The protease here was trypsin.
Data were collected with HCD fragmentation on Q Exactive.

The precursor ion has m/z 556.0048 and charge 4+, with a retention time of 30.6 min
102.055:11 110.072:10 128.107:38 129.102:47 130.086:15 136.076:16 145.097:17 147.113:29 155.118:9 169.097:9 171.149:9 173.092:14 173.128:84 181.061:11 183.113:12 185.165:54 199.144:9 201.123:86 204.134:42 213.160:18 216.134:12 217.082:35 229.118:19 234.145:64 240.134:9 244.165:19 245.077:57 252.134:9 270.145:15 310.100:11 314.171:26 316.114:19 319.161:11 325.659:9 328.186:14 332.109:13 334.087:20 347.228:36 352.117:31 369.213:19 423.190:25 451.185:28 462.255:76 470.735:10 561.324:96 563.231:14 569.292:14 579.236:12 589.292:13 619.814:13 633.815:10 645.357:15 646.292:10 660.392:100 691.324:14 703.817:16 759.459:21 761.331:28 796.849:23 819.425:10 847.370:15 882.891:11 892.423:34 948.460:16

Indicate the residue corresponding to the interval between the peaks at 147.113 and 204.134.
It works out to 57.021, which fits glycine (G) (residue mass 57.021).

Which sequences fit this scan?
VLDEATADDDEVEKKDEDGK (99%)

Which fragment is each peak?
  147.113 y1
  204.134 y2
  319.161 y3
  563.231 y5
  691.324 y6
  819.425 y7
  948.460 y8
  703.817 y12 2+
  761.331 y13 2+
  796.849 y14 2+
  847.370 y15 2+
  882.891 y16 2+
  213.160 b2
  328.186 b3
  129.102 y1-H2O
  130.086 y1-NH3
  185.165 a2
  316.114 int. DEA
  102.055 Imm-E